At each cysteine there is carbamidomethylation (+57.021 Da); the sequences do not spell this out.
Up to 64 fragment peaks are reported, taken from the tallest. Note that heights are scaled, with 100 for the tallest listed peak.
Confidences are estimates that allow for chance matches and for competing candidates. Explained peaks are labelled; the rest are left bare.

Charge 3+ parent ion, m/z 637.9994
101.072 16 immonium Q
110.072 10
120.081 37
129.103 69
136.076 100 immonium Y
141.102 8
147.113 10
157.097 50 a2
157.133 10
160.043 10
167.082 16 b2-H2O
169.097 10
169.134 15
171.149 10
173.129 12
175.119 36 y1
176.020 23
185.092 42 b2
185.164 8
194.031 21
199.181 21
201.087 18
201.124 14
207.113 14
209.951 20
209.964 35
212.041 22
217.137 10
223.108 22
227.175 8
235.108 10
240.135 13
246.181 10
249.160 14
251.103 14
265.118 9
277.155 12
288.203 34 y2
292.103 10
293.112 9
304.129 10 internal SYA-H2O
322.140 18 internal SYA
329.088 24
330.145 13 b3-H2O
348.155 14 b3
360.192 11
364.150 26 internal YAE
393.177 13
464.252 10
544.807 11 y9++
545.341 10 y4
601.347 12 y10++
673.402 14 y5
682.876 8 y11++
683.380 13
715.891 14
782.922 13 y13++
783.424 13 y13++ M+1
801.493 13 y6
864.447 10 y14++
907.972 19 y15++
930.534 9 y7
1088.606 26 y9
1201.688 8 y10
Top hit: PSYAEYLSAEKQKELR
Assignment confidence: confident
Mods: none
Calculated mass: 1910.9738 Da
Mass error: +1.3 ppm
Bonds covered: 12 of 15
Species: Macrostomum lignano
Order not shown by the fragments: A4-E5, S8-A9, K13-E14

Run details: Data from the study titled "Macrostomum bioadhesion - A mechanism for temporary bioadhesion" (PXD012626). Organism: Macrostomum lignano. Digestion: trypsin. Fragmentation: HCD; instrument: Q Exactive.